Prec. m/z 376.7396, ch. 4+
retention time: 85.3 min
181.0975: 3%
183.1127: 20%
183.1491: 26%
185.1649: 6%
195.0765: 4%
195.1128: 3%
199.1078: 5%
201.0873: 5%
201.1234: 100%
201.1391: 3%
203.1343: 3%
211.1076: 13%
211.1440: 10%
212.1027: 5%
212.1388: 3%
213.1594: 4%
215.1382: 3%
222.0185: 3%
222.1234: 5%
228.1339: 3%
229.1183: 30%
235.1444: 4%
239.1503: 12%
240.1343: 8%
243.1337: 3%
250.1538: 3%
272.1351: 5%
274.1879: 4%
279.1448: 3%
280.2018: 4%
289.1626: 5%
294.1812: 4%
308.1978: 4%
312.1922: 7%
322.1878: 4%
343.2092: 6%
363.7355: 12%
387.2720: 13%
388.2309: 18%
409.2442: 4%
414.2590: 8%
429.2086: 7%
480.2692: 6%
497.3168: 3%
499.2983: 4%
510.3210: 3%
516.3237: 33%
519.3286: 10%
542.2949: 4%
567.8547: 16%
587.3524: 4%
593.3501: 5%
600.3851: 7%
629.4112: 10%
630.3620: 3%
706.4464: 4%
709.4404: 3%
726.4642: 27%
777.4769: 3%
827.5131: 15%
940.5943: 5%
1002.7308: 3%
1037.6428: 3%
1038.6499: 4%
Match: IQKPPITPIKVNR [0.99]
Modified residues: none | Formula: C69H122N20O17 | Error: -0.3 ppm | Backbone bonds with an ion: 9 of 12 | Protein: Peptidase, M16 family (CT1548, Q8KC77) | Location: 486-498 | Protein's organism: Chlorobaculum tepidum | Order taken from the database: I1-K3, N12-R13
Ion assignments: y4-NH3 2+ = 250.1538, y2-NH3 = 272.1351, y2 = 289.1626, PIT-H2O internal = 294.1812, PPI internal = 308.1978, PIT internal = 312.1922, y6 2+ = 363.7355, y3 = 388.2309, PPIT internal = 409.2442, y7 2+ = 414.2590, y4-NH3 = 499.2983, y9-H2O 2+ = 510.3210, y4 = 516.3237, y9 2+ = 519.3286, y10 2+ = 567.8547, y5 = 629.4112, y6-NH3 = 709.4404, y6 = 726.4642, y7 = 827.5131, y8 = 940.5943, y9 = 1037.6428

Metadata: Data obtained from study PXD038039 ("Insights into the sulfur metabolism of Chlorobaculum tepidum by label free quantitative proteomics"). In terms of species, the sample is from Chlorobaculum tepidum TLS. Experimental condition: material: whole cell lysate; time: 40 hours post incubation. Proteins were proteolysed with trypsin. Fragmentation was carried out by HCD.